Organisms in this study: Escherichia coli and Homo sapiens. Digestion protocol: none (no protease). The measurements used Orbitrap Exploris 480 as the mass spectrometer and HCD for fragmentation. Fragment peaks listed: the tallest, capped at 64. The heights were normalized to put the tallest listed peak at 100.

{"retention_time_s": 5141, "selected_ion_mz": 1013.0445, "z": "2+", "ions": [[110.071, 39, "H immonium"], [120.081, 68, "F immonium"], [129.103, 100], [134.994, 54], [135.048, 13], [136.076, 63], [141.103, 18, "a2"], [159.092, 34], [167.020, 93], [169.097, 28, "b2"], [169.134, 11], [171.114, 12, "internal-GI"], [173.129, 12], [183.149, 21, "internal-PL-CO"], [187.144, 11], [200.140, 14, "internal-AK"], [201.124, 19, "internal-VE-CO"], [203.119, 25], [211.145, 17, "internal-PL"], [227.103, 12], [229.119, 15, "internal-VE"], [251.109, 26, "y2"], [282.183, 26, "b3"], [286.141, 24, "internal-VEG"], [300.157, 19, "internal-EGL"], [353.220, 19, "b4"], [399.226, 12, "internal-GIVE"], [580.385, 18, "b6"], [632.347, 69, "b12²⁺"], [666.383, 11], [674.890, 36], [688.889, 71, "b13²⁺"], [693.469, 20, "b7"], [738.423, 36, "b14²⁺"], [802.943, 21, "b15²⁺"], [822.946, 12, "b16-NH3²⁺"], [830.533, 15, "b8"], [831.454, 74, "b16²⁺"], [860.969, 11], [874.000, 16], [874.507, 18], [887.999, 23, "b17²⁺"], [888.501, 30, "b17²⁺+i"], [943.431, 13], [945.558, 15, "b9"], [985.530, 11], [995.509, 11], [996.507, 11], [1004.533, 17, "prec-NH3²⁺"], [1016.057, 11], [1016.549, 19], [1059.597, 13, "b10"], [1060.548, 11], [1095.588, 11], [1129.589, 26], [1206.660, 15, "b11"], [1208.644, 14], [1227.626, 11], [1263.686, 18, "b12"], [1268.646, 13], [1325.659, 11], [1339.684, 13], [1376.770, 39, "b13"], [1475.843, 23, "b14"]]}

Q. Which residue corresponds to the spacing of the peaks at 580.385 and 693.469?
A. Observed difference: 113.084. Matching residue: leucine or isoleucine (L/I). Residue mass: 113.084.

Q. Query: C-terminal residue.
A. T, threonine.

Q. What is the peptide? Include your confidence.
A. APLAKVIHDNFGIVEGLMT, probability 99%

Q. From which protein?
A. Glyceraldehyde-3-phosphate dehydrogenase (GAPDH, P04406, Homo sapiens), residues 158 to 176.

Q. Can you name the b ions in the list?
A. b2, b3, b4, b6, b7, b8, b9, b10, b11, b12, b13, b14, b15, b16 and b17.

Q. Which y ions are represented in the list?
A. y2.